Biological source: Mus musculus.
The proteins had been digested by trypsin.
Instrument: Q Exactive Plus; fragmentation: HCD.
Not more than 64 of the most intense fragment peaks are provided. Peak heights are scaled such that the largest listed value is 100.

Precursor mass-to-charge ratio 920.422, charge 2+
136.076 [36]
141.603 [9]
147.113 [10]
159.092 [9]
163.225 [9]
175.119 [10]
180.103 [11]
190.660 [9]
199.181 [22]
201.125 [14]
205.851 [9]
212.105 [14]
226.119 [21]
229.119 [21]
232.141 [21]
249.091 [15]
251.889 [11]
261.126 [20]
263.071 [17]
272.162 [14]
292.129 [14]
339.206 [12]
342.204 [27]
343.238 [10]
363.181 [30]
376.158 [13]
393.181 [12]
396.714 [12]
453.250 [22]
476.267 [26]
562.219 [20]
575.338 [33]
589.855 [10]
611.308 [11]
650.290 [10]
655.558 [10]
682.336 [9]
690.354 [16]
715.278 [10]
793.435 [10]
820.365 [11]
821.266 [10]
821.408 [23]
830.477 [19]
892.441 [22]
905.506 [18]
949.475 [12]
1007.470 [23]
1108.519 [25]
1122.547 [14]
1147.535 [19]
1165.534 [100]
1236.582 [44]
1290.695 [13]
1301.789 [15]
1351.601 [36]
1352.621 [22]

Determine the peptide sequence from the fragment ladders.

The 2+ precursor at m/z 920.422 corresponds to a neutral mass of 1838.829 Da.

y series, reading in from the C-terminus, initial value water plus a proton (19.018):
y1 175.119: +156.101 = R
y2 232.141: +57.022 = G
y3 363.181: +131.040 = M
y4 476.267: +113.086 = L/I
y5 575.338: +99.071 = V
y6 690.354: +115.016 = D
y7 821.408: +131.054 = M
y8 892.441: +71.033 = A
y9 1007.470: +115.029 = D
y10 1108.519: +101.049 = T
y11 1165.534: +57.015 = G
y12 1236.582: +71.048 = A
y13 1351.601: +115.019 = D
Delta mass, final y ion to intact peptide (MH+): 488.24 = residues not identified by this step

The b ions, taken from the N-terminus, build up from a proton (1.007):
b2 229.119: +228.112 = a gap that fits D + L/I, or E + V, or M + P (order open)
b3 342.204: +113.085 = L/I

Between the cleavages of b 342.204 and y 1351.601, by the precursor mass: 147.04 = M(+15.99)

Result: {228.112}LM[+15.9949]DAGTDAMDVLMGR, incomplete where a mass is shown. Mass does not tell L from I, so L stands for either.

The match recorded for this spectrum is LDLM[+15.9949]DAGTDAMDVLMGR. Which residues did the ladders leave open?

228.112: LD, 228.111 by calculation
Total: 1838.821 Da calculated, 1838.829 Da from the precursor.

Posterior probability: 99%
Annotated peaks: 1165.53 y11+, 1236.58 y12+, 1351.60 y13+, 575.34 y5+, 363.18 y3+, 342.20 b3+, 476.27 y4+, 1108.52 y10+, 1007.47 y9+, 821.41 y7+, 892.44 y8+, 232.14 y2+, 229.12 b2+, 261.13 LM[+15.9949] internal, 1147.54 y11-H2O+, 263.07 M[+15.9949]D internal, 690.35 y6+, 201.13 a2+, 376.16 DLM[+15.9949] internal, 611.31 b6-CH4SO+, 175.12 y1+